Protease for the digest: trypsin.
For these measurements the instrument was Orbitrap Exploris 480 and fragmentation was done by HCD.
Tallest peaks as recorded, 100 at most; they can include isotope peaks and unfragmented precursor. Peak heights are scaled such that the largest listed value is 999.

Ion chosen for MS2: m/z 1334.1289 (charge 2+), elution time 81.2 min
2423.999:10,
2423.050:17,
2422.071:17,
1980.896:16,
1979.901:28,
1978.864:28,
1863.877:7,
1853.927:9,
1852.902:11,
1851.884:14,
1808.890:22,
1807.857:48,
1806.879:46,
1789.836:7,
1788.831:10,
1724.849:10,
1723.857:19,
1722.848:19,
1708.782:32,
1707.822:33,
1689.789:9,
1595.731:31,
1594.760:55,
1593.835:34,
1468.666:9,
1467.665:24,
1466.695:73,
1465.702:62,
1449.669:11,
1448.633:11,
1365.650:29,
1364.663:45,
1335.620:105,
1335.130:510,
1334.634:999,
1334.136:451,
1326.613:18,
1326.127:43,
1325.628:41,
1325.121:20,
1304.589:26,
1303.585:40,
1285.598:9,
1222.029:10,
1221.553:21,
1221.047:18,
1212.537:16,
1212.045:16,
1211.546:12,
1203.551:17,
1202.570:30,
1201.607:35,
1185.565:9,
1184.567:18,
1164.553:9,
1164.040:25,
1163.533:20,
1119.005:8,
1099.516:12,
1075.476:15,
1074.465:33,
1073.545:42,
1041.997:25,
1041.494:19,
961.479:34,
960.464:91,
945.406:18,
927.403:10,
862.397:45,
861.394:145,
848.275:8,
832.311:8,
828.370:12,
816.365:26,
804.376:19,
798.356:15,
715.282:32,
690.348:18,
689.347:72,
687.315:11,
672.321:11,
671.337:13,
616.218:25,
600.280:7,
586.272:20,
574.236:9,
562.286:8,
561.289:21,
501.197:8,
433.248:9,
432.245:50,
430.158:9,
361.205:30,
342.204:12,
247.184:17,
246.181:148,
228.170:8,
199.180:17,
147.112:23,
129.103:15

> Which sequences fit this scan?
LIDEDTEEEKTYQIVGDQEADVK (99%)

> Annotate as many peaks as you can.
y1	147.112
y2	246.181
y3	361.205
y4	432.245
y5	561.289
y6	689.347
y7	804.376
y8	861.394
y9	960.464
y10	1073.545
y11	1201.607
y12	1364.663
y13	1465.702
y14	1593.835
y15	1722.848
y16	1851.884
y18++	1041.494
y20++	1163.533
y21++	1221.047
b3	342.204
b5	586.272
b6	687.315
b7	816.365
b8	945.406
b9	1074.465
b11	1303.585
b14	1707.822
b15	1806.879
b16	1863.877
b21	2422.071
b21++	1211.546
y1-H2O	129.103
y2-H2O	228.170
y6-H2O	671.337
y6-NH3	672.321
y11-NH3	1184.567
b7-H2O	798.356
b8-H2O	927.403
b11-H2O	1285.598
b12-H2O	1448.633
b14-H2O	1689.789
b15-H2O	1788.831
a2	199.180
precursor-H2O++	1325.121
precursor-NH3++	1325.628
precursor++	1334.136
GDQE internal	430.158
y2 iso1	247.184
y4 iso1	433.248
y6 iso1	690.348
y8 iso1	862.397
y18++ iso1	1041.997
b9 iso1	1075.476
y20++ iso1	1164.040
y11-NH3 iso1	1185.565
b21++ iso1	1212.045
b21++ iso2	1212.537
y21++ iso1	1221.553
b11 iso1	1304.589
precursor-NH3++ iso1	1326.127
precursor++ iso1	1334.634
precursor++ iso2	1335.130
y13 iso1	1466.695
y15 iso1	1723.857
y15 iso2	1724.849
b15-H2O iso1	1789.836
y16 iso1	1852.902

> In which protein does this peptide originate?
Transcription elongation factor GreA (greA, Q1MDR7, Rhizobium johnstonii), residues 94 to 116.

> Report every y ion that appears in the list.
y1, y2, y3, y4, y5, y6, y7, y8, y9, y10, y11, y12, y13, y14, y15, y16, y18, y20 and y21.